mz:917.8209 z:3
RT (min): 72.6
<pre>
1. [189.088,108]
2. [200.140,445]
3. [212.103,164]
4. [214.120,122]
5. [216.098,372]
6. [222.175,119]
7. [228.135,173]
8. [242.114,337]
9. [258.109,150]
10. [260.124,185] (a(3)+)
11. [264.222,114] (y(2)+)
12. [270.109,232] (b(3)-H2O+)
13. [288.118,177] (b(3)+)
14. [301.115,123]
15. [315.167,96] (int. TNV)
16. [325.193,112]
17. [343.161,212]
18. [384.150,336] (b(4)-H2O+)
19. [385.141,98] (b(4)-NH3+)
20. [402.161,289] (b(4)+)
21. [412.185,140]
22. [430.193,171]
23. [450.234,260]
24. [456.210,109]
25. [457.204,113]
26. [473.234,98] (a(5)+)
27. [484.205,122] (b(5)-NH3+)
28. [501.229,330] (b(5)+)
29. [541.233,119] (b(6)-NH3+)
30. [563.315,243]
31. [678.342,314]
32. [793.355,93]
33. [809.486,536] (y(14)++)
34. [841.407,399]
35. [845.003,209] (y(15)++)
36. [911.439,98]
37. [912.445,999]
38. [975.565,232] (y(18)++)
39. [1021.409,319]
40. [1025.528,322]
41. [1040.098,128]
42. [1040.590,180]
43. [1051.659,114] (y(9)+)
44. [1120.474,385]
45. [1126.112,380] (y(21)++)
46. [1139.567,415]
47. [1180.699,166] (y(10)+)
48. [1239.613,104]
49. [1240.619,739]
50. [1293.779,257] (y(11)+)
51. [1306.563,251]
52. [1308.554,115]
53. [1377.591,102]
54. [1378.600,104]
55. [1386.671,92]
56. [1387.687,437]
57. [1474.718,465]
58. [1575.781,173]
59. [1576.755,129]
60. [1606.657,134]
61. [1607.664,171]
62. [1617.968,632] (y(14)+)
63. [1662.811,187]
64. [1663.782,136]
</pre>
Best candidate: DATNVGDEGGFAPNILENK(+4.03)EGLELLK(+4.03)
Conf.: 0.90
Lower-ranked matches: none in contention
Monoisotopic mass: 2750.4214 Da; Error: +7.1 ppm; Explained intensity: 31%; Source protein: Alpha-enolase (ENO1, P06733); Precursor neutral mass: 2750.441 Da; Order taken from the database: D1-T3, G6-E8, G9-F11, P13-I15, N18-L24, L25-K26

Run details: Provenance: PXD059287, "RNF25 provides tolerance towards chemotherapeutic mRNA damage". The biological source of the sample is Homo sapiens. Experimental condition: strain: HAP1; material: cells; dose: 5 µM; time: 4 hours; extract: diGly (ubiquitin remnant) peptide enrichment. The enzyme used for digestion was trypsin. Spectra were acquired by HCD fragmentation; the instrument was Q Exactive Plus.